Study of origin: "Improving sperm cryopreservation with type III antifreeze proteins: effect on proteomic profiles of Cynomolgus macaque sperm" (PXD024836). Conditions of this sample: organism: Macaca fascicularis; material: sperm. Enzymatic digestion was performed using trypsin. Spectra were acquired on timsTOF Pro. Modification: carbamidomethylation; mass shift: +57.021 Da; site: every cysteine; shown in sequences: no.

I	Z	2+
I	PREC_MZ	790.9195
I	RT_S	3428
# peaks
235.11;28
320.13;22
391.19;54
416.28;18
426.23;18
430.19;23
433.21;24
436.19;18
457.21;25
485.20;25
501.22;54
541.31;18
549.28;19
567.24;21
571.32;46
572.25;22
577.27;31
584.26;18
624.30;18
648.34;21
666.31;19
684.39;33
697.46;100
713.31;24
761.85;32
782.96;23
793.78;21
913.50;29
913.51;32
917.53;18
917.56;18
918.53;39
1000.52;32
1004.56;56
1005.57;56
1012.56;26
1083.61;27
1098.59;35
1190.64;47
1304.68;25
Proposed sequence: IYNWSGYPLLVQK, good, 90%
Chemical formula: C77H113N17O19 | Theoretical neutral mass: 1579.8399 Da | Stretches of unproven order: I1-Y2, G6-Y7, P8-K13
Peaks accounted for: y6+ = 697.46; y8+ = 917.53; y9+ = 1004.56; y10+ = 1190.64; y11+ = 1304.68; b3+ = 391.19; b4+ = 577.27; y9+ 13C = 1005.57